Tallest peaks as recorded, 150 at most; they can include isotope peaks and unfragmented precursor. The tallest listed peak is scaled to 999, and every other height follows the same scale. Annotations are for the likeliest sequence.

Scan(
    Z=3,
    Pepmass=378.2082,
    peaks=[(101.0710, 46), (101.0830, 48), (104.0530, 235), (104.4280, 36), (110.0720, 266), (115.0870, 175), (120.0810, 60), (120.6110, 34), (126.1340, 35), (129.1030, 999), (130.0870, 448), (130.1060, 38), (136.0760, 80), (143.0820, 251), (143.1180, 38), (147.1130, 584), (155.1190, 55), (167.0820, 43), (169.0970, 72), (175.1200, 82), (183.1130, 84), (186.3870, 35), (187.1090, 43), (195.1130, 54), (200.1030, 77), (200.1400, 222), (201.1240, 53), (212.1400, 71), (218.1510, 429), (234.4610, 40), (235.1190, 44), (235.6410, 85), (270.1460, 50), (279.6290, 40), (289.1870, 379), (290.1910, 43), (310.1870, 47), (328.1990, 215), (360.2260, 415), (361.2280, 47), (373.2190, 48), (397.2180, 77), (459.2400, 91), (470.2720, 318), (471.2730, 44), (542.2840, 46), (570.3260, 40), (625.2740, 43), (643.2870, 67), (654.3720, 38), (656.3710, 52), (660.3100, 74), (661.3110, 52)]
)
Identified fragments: 129.1030 = y1-H2O; 147.1130 = y1; 130.0870 = y1-NH3; 218.1510 = y2; 360.2260 = y4; 289.1870 = y3; 143.0820 = internal-AA; 104.0530 = imm. M; 200.1400 = b2; 328.1990 = b3; 115.0870 = internal-AA-CO; 459.2400 = b4; 183.1130 = b2-NH3; 200.1030 = internal-AQ; 660.3100 = b6; 643.2870 = b6-NH3; 201.1240 = y2-NH3; 661.3110 = b6 M+1; 656.3710 = y7-H2O; 361.2280 = y4 M+1; 310.1870 = b3-H2O; 101.0710 = imm. Q; 290.1910 = y3 M+1; 570.3260 = y6-NH3; 130.1060 = y1-H2O M+1
Assignment: KAQMSNIAAAK (confidence 99%)
Formula: C47H85N15O15S | Precursor error: -3.8 ppm | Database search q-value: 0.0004 | Protein match: T-complex protein 1 subunit gamma (NCU01843, F5HG81) | Protein's organism: Neurospora crassa | Neutral mass: 1131.603 Da | Order not fixed by the main ion series: K1-A2, S5-N6

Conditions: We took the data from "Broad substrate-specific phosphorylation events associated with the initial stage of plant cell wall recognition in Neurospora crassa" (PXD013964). Taxonomy: Neurospora crassa. Proteolytic enzyme: trypsin. The spectra were recorded on Q Exactive.